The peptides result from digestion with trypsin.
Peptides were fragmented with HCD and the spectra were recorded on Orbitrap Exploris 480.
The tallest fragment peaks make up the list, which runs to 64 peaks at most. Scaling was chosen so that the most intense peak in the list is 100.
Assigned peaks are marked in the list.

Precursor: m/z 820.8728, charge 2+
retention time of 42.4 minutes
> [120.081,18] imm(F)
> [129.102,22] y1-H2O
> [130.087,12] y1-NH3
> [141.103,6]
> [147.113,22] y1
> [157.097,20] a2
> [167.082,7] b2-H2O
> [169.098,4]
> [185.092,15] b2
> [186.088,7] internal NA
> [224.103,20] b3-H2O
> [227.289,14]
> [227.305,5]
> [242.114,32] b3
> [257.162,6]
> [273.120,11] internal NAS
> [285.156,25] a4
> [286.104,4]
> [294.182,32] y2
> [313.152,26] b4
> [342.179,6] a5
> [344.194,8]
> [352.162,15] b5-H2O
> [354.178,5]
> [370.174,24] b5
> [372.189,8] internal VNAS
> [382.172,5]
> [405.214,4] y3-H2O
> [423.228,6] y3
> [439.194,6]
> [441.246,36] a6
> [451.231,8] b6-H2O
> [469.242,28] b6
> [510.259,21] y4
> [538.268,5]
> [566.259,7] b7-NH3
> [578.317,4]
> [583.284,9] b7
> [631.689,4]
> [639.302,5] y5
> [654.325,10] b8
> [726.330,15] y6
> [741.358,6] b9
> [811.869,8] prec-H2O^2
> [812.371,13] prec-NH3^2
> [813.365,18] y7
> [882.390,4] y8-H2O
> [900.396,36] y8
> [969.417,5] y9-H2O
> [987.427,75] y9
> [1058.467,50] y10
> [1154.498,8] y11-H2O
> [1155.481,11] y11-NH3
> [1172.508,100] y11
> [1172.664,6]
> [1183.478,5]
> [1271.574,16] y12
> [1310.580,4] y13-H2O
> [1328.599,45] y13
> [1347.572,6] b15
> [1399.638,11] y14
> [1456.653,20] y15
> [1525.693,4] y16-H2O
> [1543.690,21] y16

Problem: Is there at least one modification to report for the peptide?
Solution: No reportable modification.

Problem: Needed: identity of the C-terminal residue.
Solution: K (lysine).

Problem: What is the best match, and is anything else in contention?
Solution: PSGAGVNASSSSESEFK (secure)